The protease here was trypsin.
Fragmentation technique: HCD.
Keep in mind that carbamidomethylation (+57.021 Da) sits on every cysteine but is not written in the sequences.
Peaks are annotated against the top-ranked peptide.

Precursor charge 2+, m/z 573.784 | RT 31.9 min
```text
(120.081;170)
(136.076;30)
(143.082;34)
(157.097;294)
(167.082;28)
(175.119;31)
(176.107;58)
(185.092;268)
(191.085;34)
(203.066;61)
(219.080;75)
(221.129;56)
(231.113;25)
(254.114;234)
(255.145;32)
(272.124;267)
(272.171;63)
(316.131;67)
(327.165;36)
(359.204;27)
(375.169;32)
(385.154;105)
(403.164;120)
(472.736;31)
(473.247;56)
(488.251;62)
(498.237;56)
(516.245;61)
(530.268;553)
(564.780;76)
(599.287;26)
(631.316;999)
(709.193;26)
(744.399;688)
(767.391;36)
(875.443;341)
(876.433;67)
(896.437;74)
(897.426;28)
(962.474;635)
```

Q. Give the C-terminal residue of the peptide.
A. That is arginine (R).

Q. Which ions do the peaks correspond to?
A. 175.12 y1 +R | 272.17 y2 +P | 359.20 y3 +S | 473.25 y4 +N | 530.27 y5 +G | 631.32 y6 +T | 744.40 y7 +L | 875.44 y8 +M | 962.47 y9 +S | 185.09 b2 +SP | 272.12 b3 +S | 403.16 b4 +M | 516.25 b5 +L | 255.15 y2-17 | 472.74 y9-18^2+ | 167.08 b2-18 | 254.11 b3-18 | 385.15 b4-18 | 498.24 b5-18 | 599.29 b6-18 | 157.10 a2 | 375.17 a4 | 488.25 a5 | 564.78 prec-18^2+ | 191.09 int. SM-28 | 219.08 int. SM | 316.13 int. PSM

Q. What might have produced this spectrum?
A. SPSMLTGNSPR (0.99)

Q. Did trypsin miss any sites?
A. No missed sites.

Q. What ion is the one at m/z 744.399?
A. The m/z 744.399 peak is y7, meaning the last 7 residues (LTGNSPR), charge 1+.